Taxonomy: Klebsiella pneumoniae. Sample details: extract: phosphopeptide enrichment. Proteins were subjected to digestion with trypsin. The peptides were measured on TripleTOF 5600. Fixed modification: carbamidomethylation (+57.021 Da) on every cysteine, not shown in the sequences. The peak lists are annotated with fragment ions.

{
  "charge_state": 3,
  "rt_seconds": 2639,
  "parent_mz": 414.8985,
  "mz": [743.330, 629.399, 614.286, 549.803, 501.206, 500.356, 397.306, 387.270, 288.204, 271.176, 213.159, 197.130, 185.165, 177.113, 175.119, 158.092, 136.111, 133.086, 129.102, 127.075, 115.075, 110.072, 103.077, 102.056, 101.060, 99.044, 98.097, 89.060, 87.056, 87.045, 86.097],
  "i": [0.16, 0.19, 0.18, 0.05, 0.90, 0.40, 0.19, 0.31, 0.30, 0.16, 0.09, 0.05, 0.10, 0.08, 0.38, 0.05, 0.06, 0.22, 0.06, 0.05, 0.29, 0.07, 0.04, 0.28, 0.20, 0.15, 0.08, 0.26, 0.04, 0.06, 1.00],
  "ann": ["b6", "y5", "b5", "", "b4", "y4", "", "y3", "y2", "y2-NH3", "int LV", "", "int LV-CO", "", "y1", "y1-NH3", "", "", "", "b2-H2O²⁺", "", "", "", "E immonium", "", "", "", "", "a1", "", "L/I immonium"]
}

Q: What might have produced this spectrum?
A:
  NRDDIELVLR (prob. 99%)

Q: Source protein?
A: GDP-L-fucose synthase (wcaG, Q5KQY4), residues 50 to 59; the same sequence is also encoded elsewhere (other genes: 1).

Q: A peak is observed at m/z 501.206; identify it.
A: Peak at m/z 501.206, assigned b4: the first 4 residues (NRDD), charge 1+.

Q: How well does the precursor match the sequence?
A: The calculated m/z comes out at 414.8982, for an error of +0.7 ppm.